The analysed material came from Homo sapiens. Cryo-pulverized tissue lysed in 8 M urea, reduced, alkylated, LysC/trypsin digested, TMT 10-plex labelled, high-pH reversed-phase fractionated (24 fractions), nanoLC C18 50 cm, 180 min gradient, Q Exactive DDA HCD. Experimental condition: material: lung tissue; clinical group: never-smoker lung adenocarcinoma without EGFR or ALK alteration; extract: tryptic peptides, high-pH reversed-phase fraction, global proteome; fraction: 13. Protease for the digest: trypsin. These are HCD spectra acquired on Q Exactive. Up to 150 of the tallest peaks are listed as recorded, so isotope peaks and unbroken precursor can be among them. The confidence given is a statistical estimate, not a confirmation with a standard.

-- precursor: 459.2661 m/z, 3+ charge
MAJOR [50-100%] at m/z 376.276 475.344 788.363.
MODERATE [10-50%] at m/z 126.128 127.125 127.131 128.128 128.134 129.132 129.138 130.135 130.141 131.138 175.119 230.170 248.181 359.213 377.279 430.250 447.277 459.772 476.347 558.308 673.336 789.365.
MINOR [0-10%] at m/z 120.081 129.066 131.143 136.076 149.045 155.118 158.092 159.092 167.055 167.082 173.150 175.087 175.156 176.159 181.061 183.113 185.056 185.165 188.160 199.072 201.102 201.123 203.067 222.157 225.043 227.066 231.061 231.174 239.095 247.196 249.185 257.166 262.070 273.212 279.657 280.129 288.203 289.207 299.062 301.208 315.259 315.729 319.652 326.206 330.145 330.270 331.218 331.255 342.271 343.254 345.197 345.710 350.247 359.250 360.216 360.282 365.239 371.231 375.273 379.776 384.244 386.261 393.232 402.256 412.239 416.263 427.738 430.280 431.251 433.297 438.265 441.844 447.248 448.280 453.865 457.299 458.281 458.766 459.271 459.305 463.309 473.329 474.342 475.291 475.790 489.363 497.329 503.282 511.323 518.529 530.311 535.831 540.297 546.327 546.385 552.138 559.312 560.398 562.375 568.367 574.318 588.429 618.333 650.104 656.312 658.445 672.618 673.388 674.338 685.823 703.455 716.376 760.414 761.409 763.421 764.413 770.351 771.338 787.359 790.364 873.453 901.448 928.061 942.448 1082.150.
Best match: [TMT6plex]-EAQDDLVK[TMT6plex]
Certainty: 99%
Not ruled out: none close
Modified residues: a TMT 6/10/11-plex tag on the N-terminus and a TMT 6/10/11-plex tag on K8; Formula: C54[13C]8H104N12[15N]2O20; Calculated mass: 1374.7760 Da; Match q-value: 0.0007; From protein: Ezrin (EZR, P15311); Protein positions: 451-458; Taxon: Homo sapiens; Observed mass: 1374.776 Da; Order taken from the database: none
Fragment annotation: 126.128 tag reporter, 127.125 tag reporter, 127.131 tag reporter, 128.128 tag reporter, 128.134 tag reporter, 129.132 tag reporter, 129.138 tag reporter, 130.135 tag reporter, 130.141 tag reporter, 131.138 tag reporter, 131.143 tag reporter, 203.067 internal-DD-CO, 230.170 intact tag, 231.061 internal-DD, 231.174 intact tag isotope, 331.218 a(1), 359.213 b(1), 359.250 y(1)-NH3, 360.216 b(1) isotope, 376.276 y(1), 377.279 y(1) isotope, 402.256 a(2), 412.239 b(2)-H2O, 430.250 b(2), 431.251 b(2) isotope, 475.344 y(2), 476.347 y(2) isotope, 530.311 a(3), 540.297 b(3)-H2O, 558.308 b(3), 559.312 b(3) isotope, 588.429 y(3), 656.312 b(4)-NH3, 673.336 b(4), 674.338 b(4) isotope, 703.455 y(4), 770.351 b(5)-H2O, 771.338 b(5)-NH3, 788.363 b(5), 789.365 b(5) isotope, 790.364 b(5) 2nd isotope, 873.453 a(6), 901.448 b(6)